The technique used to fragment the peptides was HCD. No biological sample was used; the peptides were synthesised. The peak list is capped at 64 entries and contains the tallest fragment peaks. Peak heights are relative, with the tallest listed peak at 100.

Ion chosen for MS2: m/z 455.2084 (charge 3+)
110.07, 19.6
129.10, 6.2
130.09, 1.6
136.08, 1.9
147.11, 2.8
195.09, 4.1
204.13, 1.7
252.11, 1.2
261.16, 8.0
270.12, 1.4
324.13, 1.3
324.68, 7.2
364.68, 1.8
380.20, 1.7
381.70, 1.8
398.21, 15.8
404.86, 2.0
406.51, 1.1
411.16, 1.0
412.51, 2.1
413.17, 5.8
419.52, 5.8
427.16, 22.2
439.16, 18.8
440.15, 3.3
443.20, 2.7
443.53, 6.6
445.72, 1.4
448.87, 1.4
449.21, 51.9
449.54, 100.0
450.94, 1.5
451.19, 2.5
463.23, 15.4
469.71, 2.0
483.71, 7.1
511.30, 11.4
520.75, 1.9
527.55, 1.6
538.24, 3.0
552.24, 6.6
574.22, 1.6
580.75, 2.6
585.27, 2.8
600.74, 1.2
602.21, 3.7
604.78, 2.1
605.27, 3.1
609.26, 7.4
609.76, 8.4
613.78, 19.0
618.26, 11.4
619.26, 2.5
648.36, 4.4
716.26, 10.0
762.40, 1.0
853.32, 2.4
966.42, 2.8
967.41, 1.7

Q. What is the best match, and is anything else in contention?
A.
  HGEDYNHIHGGK: near certain

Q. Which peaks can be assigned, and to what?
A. 449.54 = prec-NH3+++ | 449.21 = prec-H2O+++ | 427.16 = b7++ | 110.07 = imm H | 613.78 = y11++ | 439.16 = b4 | 398.21 = y4 | 463.23 = y8++ | 511.30 = y5 | 716.26 = b6 | 609.76 = b11++ isotope | 261.16 = y3 | 609.26 = b11++ | 324.68 = y6++ | 483.71 = b8++ | 552.24 = b9++ | 129.10 = y1-H2O | 648.36 = y6 | 195.09 = b2 | 602.21 = b5 | 605.27 = y11-NH3++ | 585.27 = y10++ | 147.11 = y1 | 966.42 = b8 | 580.75 = b10++ | 853.32 = b7 | 604.78 = y11-H2O++ | 136.08 = imm Y | 520.75 = y9++ | 381.70 = y7++ | 204.13 = y2 | 380.20 = y4-H2O | 574.22 = a5 | 130.09 = y1-NH3 | 324.13 = b3 | 600.74 = b11-NH3++ | 252.11 = internal-NH | 411.16 = a4 | 762.40 = y7

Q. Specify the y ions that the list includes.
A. y1, y2, y3, y4, y5, y6, y7, y8, y9, y10 and y11.

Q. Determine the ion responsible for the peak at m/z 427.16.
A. You are looking at b7++ at m/z 427.16, which corresponds to the first 7 residues (HGEDYNH), charge 2+.

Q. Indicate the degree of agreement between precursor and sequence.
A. Referenced to the computed m/z of 455.2094, the error is -2.3 ppm.

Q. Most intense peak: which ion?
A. m/z 449.54 is due to prec-NH3+++, that is, the whole peptide after loss of ammonia.